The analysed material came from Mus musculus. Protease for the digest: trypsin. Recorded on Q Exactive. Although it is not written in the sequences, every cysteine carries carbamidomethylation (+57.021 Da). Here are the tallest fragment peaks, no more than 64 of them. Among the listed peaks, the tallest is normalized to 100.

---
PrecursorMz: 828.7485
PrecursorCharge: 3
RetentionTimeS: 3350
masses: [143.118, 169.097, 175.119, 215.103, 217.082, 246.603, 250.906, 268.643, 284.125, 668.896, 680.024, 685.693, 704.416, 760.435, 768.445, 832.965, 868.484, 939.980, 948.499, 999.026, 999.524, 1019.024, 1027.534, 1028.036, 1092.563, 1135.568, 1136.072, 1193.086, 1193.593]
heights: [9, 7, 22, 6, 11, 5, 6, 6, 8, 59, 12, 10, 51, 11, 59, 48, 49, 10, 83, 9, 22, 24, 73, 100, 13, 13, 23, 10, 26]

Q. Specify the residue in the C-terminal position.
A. R (arginine).

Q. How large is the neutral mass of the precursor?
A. Neutral mass = 3 × (m/z − 1.00728) = 2483.224 Da.

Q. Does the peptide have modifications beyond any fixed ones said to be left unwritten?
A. No, none.

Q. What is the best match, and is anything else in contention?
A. VDSEGTCAEQAPHFLLRPTSIR, 0.99

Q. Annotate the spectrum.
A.
175.119  y1
668.896  y11 2+
704.416  y12 2+
768.445  y13 2+
832.965  y14 2+
868.484  y15 2+
948.499  y16 2+
999.026  y17 2+
1027.534  y18 2+
1135.568  y20 2+
1193.086  y21 2+
215.103  b2
939.980  y16-NH3 2+
1019.024  y18-NH3 2+
284.125  b3-H2O
169.097  int(AP)
217.082  int(SE)
999.524  y17 2+ 13C
1028.036  y18 2+ 13C
1136.072  y20 2+ 13C
1193.593  y21 2+ 13C

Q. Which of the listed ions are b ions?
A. b2.